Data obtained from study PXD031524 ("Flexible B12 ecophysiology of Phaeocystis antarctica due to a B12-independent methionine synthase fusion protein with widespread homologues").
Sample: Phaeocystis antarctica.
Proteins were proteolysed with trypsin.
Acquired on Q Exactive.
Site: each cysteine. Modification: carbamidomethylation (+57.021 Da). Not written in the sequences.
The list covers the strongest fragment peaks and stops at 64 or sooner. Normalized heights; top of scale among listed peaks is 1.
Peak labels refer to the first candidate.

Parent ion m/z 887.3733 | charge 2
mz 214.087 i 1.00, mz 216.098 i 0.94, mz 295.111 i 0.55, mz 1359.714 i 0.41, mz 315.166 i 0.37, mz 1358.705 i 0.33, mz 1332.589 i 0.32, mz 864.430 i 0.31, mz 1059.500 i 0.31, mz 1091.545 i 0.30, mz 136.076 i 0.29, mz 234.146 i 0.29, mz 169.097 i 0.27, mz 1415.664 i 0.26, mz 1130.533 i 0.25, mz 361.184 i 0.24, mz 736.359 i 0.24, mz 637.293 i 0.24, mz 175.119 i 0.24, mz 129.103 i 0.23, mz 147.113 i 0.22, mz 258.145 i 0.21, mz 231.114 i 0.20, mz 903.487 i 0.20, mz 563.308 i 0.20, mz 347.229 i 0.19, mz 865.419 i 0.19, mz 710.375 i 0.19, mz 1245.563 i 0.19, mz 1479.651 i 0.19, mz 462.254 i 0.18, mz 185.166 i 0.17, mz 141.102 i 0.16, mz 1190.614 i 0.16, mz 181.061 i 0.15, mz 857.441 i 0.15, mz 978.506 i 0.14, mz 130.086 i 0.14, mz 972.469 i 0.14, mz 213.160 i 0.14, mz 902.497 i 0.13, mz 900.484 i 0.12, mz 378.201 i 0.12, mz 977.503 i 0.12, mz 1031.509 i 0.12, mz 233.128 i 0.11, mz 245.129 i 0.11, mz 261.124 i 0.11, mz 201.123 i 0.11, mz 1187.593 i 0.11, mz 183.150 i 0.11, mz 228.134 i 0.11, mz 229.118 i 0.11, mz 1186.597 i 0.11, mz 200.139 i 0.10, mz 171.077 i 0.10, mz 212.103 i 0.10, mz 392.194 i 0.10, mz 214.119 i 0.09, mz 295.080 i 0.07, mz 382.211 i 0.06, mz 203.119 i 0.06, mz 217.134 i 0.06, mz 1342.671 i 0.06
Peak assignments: 147.113 (y1), 234.146 (y2), 347.229 (y3), 462.254 (y4), 563.308 (y5), 710.375 (y6), 857.441 (y7), 972.469 (y8), 1059.500 (y9), 1130.533 (y10), 1245.563 (y11), 1332.589 (y12), 295.111 (b2), 129.103 (y1-H2O), 130.086 (y1-NH3), 231.114 (b2-CH4SO)
Likeliest peptide: FM[Oxidation]M[Oxidation]SDASDFFTDLSK - near certain
Order taken from the database: F1-M2